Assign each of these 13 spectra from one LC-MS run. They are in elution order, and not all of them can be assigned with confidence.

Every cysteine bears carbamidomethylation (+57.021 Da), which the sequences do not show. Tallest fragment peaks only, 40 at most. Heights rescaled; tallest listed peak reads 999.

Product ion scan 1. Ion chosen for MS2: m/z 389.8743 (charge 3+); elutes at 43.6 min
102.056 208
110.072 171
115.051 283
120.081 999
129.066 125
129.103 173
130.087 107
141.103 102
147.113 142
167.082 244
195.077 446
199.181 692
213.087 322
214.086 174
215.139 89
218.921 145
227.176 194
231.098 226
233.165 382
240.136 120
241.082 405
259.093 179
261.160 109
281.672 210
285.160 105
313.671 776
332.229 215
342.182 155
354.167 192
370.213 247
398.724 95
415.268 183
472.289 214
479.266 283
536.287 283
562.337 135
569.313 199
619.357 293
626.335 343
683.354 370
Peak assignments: 147.113 -> y1; 536.287 -> y3; 683.354 -> y4; 342.182 -> y4++; 398.724 -> y5++; 259.093 -> b2; 129.103 -> y1-H2O; 130.087 -> y1-NH3; 472.289 -> y3-CH4SO; 619.357 -> y4-CH4SO; 241.082 -> b2-H2O; 354.167 -> b3-H2O; 102.056 -> a1; 231.098 -> a2; 120.081 -> immonium F
Sequences that fit:
  EELLFM(ox)K(gg)K - firm
Modifications: oxidation on M6 and a diglycine remnant of ubiquitin on K7; Elemental formula: C52H86N12O16S; Bonds covered: 5 of 7; Protein match: Keratin, type I cytoskeletal 18 (KRT18, P05783); Measured neutral mass: 1166.601 Da; Residues whose order the peaks leave open: M6-K7

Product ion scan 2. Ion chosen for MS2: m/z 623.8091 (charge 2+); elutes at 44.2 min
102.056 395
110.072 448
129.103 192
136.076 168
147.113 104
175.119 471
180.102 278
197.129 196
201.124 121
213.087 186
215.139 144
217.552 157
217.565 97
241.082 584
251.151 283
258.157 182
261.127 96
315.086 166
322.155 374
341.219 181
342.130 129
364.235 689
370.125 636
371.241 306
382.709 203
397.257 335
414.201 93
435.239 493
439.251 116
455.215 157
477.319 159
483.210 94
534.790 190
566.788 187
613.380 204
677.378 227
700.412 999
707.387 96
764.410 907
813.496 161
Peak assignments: 175.119 -> y1; 322.155 -> y2; 435.239 -> y3; 677.378 -> y4; 764.410 -> y5; 382.709 -> y5++; 439.251 -> y6++; 241.082 -> b2; 370.125 -> b3; 483.210 -> b4; 258.157 -> y2-CH4SO; 371.241 -> y3-CH4SO; 613.380 -> y4-CH4SO; 700.412 -> y5-CH4SO; 813.496 -> y6-CH4SO; 213.087 -> a2; 342.130 -> a3; 455.215 -> a4; 102.056 -> immonium E
Sequences that fit:
  (pyro)-QEEISK(gg)LM(ox)R - firm
Modifications: cyclisation to pyroglutamate on the N-terminus, a diglycine remnant of ubiquitin on K6 and oxidation on M8; Elemental formula: C51H87N15O19S; Bonds covered: 7 of 8; Protein match: Protein argonaute-2 (AGO2, Q9UKV8); Measured neutral mass: 1245.604 Da; Residues whose order the peaks leave open: Q1-E2

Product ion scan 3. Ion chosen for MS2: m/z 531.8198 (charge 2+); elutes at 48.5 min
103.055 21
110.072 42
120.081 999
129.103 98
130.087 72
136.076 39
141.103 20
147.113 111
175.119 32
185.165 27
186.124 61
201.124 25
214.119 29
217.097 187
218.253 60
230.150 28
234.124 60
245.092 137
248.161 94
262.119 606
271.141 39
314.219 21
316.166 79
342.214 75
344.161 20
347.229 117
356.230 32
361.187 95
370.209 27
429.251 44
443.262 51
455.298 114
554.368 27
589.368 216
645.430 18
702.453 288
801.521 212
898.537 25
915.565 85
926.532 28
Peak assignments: 147.113 -> y1; 248.161 -> y2; 347.229 -> y3; 589.368 -> y4; 702.453 -> y5; 801.521 -> y6; 915.565 -> y7; 262.119 -> b2; 361.187 -> b3; 129.103 -> y1-H2O; 130.087 -> y1-NH3; 230.150 -> y2-H2O; 898.537 -> y7-NH3; 245.092 -> b2-NH3; 344.161 -> b3-NH3; 234.124 -> a2; 186.124 -> int NV-CO; 201.124 -> int VT; 214.119 -> int NV; 314.219 -> int K(gg)V-CO; 342.214 -> int K(gg)V; 356.230 -> int LK(gg); 443.262 -> int K(gg)VT; 455.298 -> int VLK(gg); 554.368 -> int VLK(gg)V; 120.081 -> immonium F
Sequences that fit:
  FNVLK(gg)VTK - firm
Modifications: a diglycine remnant of ubiquitin on K5; Elemental formula: C49H83N13O13; Bonds covered: 7 of 7; Protein match: Small ribosomal subunit protein uS17 (RPS11, P62280); Measured neutral mass: 1061.625 Da; Residues whose order the peaks leave open: none

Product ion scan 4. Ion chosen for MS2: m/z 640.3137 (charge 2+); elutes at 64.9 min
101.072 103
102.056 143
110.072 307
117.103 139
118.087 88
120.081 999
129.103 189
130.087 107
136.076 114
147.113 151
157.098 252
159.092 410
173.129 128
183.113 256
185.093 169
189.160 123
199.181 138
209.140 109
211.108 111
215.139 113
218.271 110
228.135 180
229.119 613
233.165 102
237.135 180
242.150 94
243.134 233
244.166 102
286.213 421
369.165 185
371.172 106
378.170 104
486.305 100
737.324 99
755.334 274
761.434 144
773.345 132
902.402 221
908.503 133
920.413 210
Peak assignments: 118.087 -> y1; 237.135 -> b2; 773.345 -> b8; 920.413 -> b9; 229.119 -> y2-H2O; 755.334 -> b8-H2O; 378.170 -> b8-H2O++; 902.402 -> b9-H2O; 209.140 -> a2; 215.139 -> int LE-CO; 243.134 -> int LE; 102.056 -> immonium E; 110.072 -> immonium H; 120.081 -> immonium F
Sequences that fit:
  HVSSTSSSFLEV - good
Modifications: none; Elemental formula: C55H86N14O21; Bonds covered: 4 of 11; Protein match: Calcium-transporting ATPase type 2C member 1 (ATP2C1, P98194); Measured neutral mass: 1278.613 Da; Residues whose order the peaks leave open: H1-V2, S3-S8, L10-E11

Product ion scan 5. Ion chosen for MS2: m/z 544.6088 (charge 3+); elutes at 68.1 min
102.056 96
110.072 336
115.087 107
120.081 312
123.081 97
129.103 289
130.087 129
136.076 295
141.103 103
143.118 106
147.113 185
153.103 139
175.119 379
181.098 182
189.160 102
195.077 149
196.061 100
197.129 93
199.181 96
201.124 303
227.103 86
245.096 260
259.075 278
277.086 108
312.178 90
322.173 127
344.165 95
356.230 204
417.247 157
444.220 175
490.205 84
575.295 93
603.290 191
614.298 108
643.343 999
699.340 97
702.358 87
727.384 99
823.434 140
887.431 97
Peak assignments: 175.119 -> y1; 417.247 -> y3; 643.343 -> y5; 322.173 -> y5++; 887.431 -> y7; 444.220 -> y7++; 277.086 -> b2; 823.434 -> y7-CH4SO; 259.075 -> b2-H2O; 614.298 -> b4-H2O; 727.384 -> b5-H2O; 102.056 -> a1
Sequences that fit:
  EM(ox)IK(gg)IPM(ox)PELER - good
Modifications: oxidation on M2, a diglycine remnant of ubiquitin on K4 and oxidation on M7; Elemental formula: C69H118N18O23S2; Bonds covered: 5 of 11; Protein match: Phosphatidylcholine:ceramide cholinephosphotransferase 1 (SGMS1, Q86VZ5); Measured neutral mass: 1630.805 Da; Residues whose order the peaks leave open: E1-M2, I3-I5, P6-M7, P8-E9, L10-E11

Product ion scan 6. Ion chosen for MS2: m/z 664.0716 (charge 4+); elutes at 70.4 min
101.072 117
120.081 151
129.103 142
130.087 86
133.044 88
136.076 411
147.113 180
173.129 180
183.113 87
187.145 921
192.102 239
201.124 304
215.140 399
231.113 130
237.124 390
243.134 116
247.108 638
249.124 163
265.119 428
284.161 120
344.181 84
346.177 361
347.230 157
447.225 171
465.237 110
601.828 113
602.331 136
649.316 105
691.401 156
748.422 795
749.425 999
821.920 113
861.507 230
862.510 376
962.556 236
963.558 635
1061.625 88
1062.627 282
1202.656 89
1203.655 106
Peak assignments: 147.113 -> y1; 649.316 -> y6; 129.103 -> y1-H2O; 130.087 -> y1-NH3; 237.124 -> y4-H2O++; 821.920 -> y13-NH3++; 249.124 -> a2; 101.072 -> immonium Q; 120.081 -> immonium F; 133.044 -> immonium C(cam); 136.076 -> immonium Y
Sequences that fit:
  EFLEDTCVQYVQK(gg)HISAENTK - tentative
Measured neutral mass: 2652.257 Da
Looks chimeric with: YTVTLGGTSVTVK (2+, m/z 663.37): 265.119 -> b2; 347.230 -> y3; 465.237 -> b4; 691.401 -> y7; 748.422 -> y8; 861.507 -> y9; 962.556 -> y10; 1061.625 -> y11

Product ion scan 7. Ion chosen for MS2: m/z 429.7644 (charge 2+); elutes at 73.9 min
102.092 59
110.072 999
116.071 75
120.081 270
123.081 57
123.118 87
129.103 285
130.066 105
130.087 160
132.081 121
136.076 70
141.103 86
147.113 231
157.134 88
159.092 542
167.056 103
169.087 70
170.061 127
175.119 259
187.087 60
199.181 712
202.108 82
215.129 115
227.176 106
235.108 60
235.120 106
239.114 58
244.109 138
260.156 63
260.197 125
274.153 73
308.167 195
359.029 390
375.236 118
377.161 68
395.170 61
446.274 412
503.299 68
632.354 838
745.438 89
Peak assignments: 175.119 -> y1; 375.236 -> y3; 446.274 -> y4; 632.354 -> y5; 745.438 -> y6; 227.176 -> b2; 215.129 -> y4-NH3++; 308.167 -> y5-NH3++; 199.181 -> a2; 159.092 -> immonium W
Sequences that fit:
  LLWASLR - firm
Modifications: none; Elemental formula: C41H67N11O9; Bonds covered: 5 of 6; Protein match: Nucleosome-remodeling factor subunit BPTF (BPTF, Q12830); Measured neutral mass: 857.514 Da; Residues whose order the peaks leave open: S5-L6

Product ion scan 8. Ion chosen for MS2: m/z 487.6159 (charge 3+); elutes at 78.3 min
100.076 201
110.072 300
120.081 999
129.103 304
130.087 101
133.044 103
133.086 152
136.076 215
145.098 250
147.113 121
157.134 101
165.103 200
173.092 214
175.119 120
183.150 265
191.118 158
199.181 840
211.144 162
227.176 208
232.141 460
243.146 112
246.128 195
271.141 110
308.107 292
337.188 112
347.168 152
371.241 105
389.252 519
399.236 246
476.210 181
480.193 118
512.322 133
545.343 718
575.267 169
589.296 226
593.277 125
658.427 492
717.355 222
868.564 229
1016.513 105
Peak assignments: 147.113 -> y1; 389.252 -> y2; 545.343 -> y4; 658.427 -> y5; 868.564 -> y7; 173.092 -> b2; 480.193 -> b4; 593.277 -> b5; 129.103 -> y1-H2O; 130.087 -> y1-NH3; 371.241 -> y2-H2O; 575.267 -> b5-H2O; 145.098 -> a2; 183.150 -> int LP-CO; 199.181 -> int IL-CO; 211.144 -> int LP; 227.176 -> int IL; 308.107 -> int FC; 399.236 -> int GVK(gg); 512.322 -> int LGVK(gg); 120.081 -> immonium F; 133.044 -> immonium C(cam)
Sequences that fit:
  ATFCLPILGVK(gg)K - firm
Modifications: a diglycine remnant of ubiquitin on K11; Elemental formula: C67H113N17O17S; Bonds covered: 7 of 11; Protein match: Ribosome biogenesis protein NSA2 homolog (NSA2, O95478); Measured neutral mass: 1459.826 Da; Residues whose order the peaks leave open: A1-T2, F3-C4, P6-I7, G9-V10

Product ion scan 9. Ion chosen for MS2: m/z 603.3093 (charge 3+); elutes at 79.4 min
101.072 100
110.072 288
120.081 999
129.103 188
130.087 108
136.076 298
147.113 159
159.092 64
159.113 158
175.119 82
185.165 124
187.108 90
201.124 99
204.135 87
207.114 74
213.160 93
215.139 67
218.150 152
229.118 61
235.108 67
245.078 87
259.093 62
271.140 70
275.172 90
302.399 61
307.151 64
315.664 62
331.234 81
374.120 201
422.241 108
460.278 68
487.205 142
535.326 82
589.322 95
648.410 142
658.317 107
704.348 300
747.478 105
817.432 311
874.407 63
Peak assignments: 147.113 -> y1; 218.150 -> y2; 331.234 -> y3; 460.278 -> y4; 589.322 -> y5; 704.348 -> y6; 817.432 -> y7; 658.317 -> b5; 129.103 -> y1-H2O; 130.087 -> y1-NH3; 201.124 -> y2-NH3; 874.407 -> b7-H2O; 159.113 -> int SV-CO; 185.165 -> int VL-CO; 187.108 -> int SV; 207.114 -> int FS-CO; 213.160 -> int VL; 229.118 -> int LD; 235.108 -> int FS; 245.078 -> int DE; 259.093 -> int EE; 374.120 -> int DEE; 487.205 -> int LDEE; 120.081 -> immonium F
Sequences that fit:
  DK(gg)NSVFSVLDEEIAK - firm
Modifications: a diglycine remnant of ubiquitin on K2; Elemental formula: C78H126N20O29; Bonds covered: 8 of 14; Protein match: Microtubule-actin cross-linking factor 1, isoforms 1/2/3/4/5 (MACF1, Q9UPN3); Measured neutral mass: 1806.906 Da; Residues whose order the peaks leave open: D1-V5, F6-V8

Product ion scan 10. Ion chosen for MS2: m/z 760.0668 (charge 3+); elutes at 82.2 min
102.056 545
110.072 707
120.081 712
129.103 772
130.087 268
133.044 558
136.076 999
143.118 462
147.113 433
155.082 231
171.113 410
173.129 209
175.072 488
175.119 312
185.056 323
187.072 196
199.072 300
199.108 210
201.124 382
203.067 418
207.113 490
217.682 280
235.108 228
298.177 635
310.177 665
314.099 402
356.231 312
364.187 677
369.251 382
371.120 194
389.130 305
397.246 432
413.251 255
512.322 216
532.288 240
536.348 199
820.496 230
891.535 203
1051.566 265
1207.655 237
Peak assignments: 147.113 -> y1; 310.177 -> y2; 536.348 -> y4; 820.496 -> y7; 891.535 -> y8; 1051.566 -> y9; 1207.655 -> y11; 203.067 -> b2; 389.130 -> b4; 129.103 -> y1-H2O; 130.087 -> y1-NH3; 185.056 -> b2-H2O; 314.099 -> b3-H2O; 371.120 -> b4-H2O; 175.072 -> a2; 413.251 -> int K(gg)LG; 512.322 -> int K(gg)LGV; 102.056 -> immonium E; 133.044 -> immonium C(cam); 136.076 -> immonium Y
Sequences that fit:
  DSEGVDIK(gg)LGVCANGLLIYK - good
Modifications: a diglycine remnant of ubiquitin on K8; Elemental formula: C99H164N26O33S; Bonds covered: 9 of 19; Protein match: Band 4.1-like protein 2 (EPB41L2, O43491); Measured neutral mass: 2277.179 Da; Residues whose order the peaks leave open: D1-S2, E3-G4, V5-L9, G10-V11, N14-L16

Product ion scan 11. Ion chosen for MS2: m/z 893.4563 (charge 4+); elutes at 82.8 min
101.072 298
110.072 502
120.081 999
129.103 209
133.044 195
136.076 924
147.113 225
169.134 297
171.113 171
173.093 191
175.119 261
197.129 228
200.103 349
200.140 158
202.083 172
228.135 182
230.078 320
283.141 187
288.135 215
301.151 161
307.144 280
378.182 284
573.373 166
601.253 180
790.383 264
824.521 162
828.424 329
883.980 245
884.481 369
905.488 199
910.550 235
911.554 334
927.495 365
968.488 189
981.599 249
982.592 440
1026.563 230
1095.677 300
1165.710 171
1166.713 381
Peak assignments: 147.113 -> y1; 828.424 -> y7; 927.495 -> y8; 1026.563 -> y9; 197.129 -> b2; 129.103 -> y1-H2O; 169.134 -> a2; 101.072 -> immonium Q; 110.072 -> immonium H; 133.044 -> immonium C(cam); 136.076 -> immonium Y
Sequences that fit:
  VPNISVHLLHEPPALTNEM(ox)YCLVVTVQSHEK - tentative
Measured neutral mass: 3569.796 Da

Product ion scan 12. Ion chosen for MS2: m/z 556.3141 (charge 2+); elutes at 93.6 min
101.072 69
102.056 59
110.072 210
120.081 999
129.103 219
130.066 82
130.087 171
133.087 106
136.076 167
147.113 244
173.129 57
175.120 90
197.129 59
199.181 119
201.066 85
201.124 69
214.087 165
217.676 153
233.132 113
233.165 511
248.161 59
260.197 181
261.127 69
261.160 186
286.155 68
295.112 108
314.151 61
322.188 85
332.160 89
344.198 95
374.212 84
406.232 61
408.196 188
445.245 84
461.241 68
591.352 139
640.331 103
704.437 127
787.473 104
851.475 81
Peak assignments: 175.120 -> y1; 704.437 -> y5; 261.127 -> b2; 408.196 -> b3; 344.198 -> y5-NH3++; 197.129 -> b2-CH4SO; 233.132 -> a2; 120.081 -> immonium F
Sequences that fit:
  M(ox)LFIRM(ox)LR - speculative
Measured neutral mass: 1110.614 Da

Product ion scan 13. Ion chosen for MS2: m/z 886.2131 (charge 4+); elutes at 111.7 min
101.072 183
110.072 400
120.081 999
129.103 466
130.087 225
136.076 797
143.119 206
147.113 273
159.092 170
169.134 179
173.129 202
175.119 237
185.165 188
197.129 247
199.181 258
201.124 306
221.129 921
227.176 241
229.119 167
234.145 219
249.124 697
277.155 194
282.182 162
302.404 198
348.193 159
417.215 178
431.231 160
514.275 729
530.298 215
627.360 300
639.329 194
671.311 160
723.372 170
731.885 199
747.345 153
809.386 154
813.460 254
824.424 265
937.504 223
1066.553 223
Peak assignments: 147.113 -> y1; 234.145 -> y2; 723.372 -> y6; 824.424 -> y7; 937.504 -> y8; 1066.553 -> y9; 249.124 -> b2; 348.193 -> b3; 809.386 -> b16++; 129.103 -> y1-H2O; 130.087 -> y1-NH3; 417.215 -> b4-H2O; 530.298 -> b5-H2O; 221.129 -> a2; 169.134 -> int VP-CO; 173.129 -> int SL-CO; 197.129 -> int VP; 199.181 -> int LI-CO; 201.124 -> int SL; 227.176 -> int LI; 229.119 -> int VE; 277.155 -> int IY; 101.072 -> immonium Q; 110.072 -> immonium H; 120.081 -> immonium F; 136.076 -> immonium Y
Sequences that fit:
  TFVSLVPTSAHTGDGM(ox)GSLIYLLVELTQTM(ox)LSK - good
Modifications: oxidation on M16 and oxidation on M30; Elemental formula: C157H257N37O51S2; Bonds covered: 9 of 32; Protein match: Eukaryotic translation initiation factor 5B (EIF5B, O60841); Measured neutral mass: 3540.823 Da; Residues whose order the peaks leave open: T1-F2, S4-M16, G17-V24, Q28-L31

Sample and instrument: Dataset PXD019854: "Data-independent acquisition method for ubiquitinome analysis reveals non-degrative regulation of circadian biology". The biological material was derived from Homo sapiens. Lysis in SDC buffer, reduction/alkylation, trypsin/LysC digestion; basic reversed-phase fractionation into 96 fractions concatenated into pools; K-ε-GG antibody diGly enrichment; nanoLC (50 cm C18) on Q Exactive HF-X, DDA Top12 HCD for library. Recorded for this sample: strain: U2OS; material: cells; treatment: MG132 (proteasome inhibitor); dose: 10 µM; time: 4 h; medium: DMEM with 10% fetal bovine serum; extract: diGly (K-ε-GG) antibody enrichment; fraction: pool P1. Digest: trypsin. Fragmentation mode: HCD.